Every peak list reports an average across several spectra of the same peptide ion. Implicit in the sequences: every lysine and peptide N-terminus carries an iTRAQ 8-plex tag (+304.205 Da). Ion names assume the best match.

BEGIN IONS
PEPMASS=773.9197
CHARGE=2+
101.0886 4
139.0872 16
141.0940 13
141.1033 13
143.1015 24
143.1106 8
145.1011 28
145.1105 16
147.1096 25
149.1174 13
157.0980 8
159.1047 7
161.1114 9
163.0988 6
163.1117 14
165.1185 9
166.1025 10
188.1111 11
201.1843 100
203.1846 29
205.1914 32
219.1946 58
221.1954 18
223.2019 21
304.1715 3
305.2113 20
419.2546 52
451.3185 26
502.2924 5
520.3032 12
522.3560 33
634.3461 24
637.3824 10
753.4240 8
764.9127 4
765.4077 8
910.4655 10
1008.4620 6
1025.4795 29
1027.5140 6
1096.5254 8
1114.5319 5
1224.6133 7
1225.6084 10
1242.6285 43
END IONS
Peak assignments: b1 = 419.2546, y2 = 522.3560, b6 = 1025.4795, y1 = 451.3185, b3 = 634.3461, cleaved tag = 305.2113, b2 = 520.3032, b5 = 910.4655, y3 = 637.3824, parent-NH3++ = 765.4077, b7 = 1096.5254, b6-NH3 = 1008.4620, b2-H2O = 502.2924, parent-H2O++ = 764.9127
Candidate: NTNFEDAK (0.99)
Share of listed intensity explained: 30%; Bond coverage: 6 of 7; Protein: Phosphoenolpyruvate-protein phosphotransferase (ptsI, P08839); Species: Escherichia coli; Order taken from the database: F4-E5

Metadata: Species sampled: Escherichia coli. MS2 fragmentation method: HCD.